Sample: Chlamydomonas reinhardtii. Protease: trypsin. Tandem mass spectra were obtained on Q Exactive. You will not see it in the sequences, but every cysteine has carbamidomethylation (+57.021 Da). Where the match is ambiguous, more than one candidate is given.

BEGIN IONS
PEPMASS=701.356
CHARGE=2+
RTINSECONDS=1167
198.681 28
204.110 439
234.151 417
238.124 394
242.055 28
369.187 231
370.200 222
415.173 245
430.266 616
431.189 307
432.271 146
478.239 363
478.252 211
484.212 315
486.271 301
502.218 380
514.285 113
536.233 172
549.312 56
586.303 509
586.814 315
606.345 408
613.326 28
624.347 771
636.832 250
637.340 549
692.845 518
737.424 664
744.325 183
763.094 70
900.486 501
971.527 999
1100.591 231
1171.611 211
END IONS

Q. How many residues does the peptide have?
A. The peptide has 13 residues.

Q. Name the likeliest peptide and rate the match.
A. ETAEAYLGHPVSK (confidence 0.99)

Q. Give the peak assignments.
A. y4 = 430.266, b5-H2O = 484.212, y9++ = 486.271, b5 = 502.218, y5-H2O = 549.312, y11++ = 586.303, y6-H2O = 606.345, y6 = 624.347, y12++ = 636.832, precursor-NH3++ = 692.845, y7 = 737.424, y8 = 900.486, y9 = 971.527, y10 = 1100.591, y11 = 1171.611

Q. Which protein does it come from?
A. Uncharacterized protein (CHLRE_09g393200v5, A0A2K3DDD4), residues 163 to 175.